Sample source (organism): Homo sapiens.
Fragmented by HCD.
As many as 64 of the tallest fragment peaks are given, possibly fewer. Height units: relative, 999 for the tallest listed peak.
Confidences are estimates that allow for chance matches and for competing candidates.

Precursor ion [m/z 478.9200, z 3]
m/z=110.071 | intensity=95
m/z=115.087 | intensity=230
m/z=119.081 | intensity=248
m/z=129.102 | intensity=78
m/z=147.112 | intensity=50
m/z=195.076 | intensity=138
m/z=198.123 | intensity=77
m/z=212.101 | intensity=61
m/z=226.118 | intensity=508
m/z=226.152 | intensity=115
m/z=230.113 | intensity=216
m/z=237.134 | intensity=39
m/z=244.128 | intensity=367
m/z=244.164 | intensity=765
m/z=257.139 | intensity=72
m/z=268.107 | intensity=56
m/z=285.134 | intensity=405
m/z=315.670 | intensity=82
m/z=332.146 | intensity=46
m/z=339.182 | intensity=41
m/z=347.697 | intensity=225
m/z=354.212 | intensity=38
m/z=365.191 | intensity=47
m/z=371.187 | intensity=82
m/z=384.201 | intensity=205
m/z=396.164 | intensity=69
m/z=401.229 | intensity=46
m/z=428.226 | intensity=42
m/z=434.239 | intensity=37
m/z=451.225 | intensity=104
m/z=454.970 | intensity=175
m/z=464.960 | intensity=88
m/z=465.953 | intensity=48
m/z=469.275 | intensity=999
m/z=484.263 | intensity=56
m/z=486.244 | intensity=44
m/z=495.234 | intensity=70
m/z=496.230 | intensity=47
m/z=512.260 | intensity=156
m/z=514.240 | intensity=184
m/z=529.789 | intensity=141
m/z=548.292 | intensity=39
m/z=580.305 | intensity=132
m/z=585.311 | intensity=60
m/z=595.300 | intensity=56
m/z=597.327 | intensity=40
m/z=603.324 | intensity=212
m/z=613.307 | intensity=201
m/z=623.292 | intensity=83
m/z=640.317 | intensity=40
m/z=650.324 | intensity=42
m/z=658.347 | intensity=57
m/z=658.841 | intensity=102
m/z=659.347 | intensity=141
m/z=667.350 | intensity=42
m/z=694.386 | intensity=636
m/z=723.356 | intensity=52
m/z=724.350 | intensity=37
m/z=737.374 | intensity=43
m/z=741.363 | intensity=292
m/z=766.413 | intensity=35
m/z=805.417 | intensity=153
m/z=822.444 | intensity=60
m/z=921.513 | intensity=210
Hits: {"TQFHVQPQPQPK": 0.99}
Modified residues: none
Chemical formula: C65H99N19O18
Theoretical neutral mass: 1433.7415 Da
Precursor mass error: -2.4 ppm
Bond coverage: 10 of 11
Protein match: Zyxin (ZYX, Q15942)
Position in protein: 220-231
What each peak is:
* 147.112 = y1+
* 244.164 = y2+
* 469.275 = y4+
* 597.327 = y5+
* 694.386 = y6+
* 347.697 = y6++
* 822.444 = y7+
* 921.513 = y8+
* 529.789 = y9++
* 603.324 = y10++
* 667.350 = y11++
* 230.113 = b2+
* 514.240 = b4+
* 613.307 = b5+
* 741.363 = b6+
* 371.187 = b6++
* 129.102 = y1-H2O+
* 226.152 = y2-H2O+
* 354.212 = y3-H2O+
* 580.305 = y5-NH3+
* 339.182 = y6-NH3++
* 805.417 = y7-NH3+
* 658.841 = y11-NH3++
* 212.101 = b2-H2O+
* 496.230 = b4-H2O+
* 595.300 = b5-H2O+
* 723.356 = b6-H2O+
* 486.244 = a4+
* 585.311 = a5+
* 198.123 = QP-CO internal
* 226.118 = QP internal
* 237.134 = HV internal
* 257.139 = FH-CO internal
* 285.134 = FH internal
* 365.191 = HVQ internal
* 384.201 = FHV internal
* 451.225 = QPQP internal
* 512.260 = QFHV internal
* 110.071 = Imm-H
* 659.347 = y11-NH3++ 13C